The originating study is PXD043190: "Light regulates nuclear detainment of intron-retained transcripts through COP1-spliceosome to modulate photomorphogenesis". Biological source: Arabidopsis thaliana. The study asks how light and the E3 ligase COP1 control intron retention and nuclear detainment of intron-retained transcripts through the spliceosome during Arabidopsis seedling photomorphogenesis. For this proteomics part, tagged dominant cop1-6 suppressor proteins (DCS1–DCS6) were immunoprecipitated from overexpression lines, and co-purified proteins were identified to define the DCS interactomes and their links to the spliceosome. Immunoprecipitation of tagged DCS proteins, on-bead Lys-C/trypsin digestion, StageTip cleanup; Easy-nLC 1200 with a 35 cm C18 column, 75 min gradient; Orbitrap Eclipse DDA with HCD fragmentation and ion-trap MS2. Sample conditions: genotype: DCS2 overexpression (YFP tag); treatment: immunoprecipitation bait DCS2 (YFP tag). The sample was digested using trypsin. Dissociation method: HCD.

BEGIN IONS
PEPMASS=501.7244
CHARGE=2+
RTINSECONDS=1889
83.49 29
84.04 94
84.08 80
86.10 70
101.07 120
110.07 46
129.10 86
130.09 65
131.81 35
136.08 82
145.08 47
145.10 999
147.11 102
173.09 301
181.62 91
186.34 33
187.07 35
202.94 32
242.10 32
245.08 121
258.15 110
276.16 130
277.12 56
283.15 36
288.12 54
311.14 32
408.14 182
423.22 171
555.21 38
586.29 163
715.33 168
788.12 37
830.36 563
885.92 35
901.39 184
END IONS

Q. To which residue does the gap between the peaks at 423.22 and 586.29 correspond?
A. A gap of 163.07 fits tyrosine (Y), residue mass 163.06.

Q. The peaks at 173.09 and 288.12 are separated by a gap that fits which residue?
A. Gap of 115.03 observed, consistent with residue mass 115.03 for aspartate (D).

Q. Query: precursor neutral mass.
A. Taking the proton mass 1.00728 off the m/z and then multiplying by 2 gives 1001.434 Da.

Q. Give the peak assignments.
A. E-H2O immonium = 84.04; K-NH3 immonium = 84.08; y1-H2O = 129.10; y1-NH3 = 130.09; Y immonium = 136.08; a2 = 145.10; y1 = 147.11; b2 = 173.09; internal-AD = 187.07; internal-DE = 245.08; y2-H2O = 258.15; y2 = 276.16; internal-FE = 277.12; internal-YF-CO = 283.15; b3 = 288.12; internal-YF = 311.14; internal-DEY = 408.14; y3 = 423.22; internal-DEYF = 555.21; y4 = 586.29; y5 = 715.33; y6 = 830.36; y7 = 901.39

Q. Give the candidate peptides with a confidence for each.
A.
  TADEYFEK (confidence 99%)

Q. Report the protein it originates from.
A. ATP synthase subunit d, mitochondrial (At3g52300, Q9FT52), residues 142 to 149.

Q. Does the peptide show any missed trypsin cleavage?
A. No site was missed.

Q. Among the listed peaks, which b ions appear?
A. b2 and b3.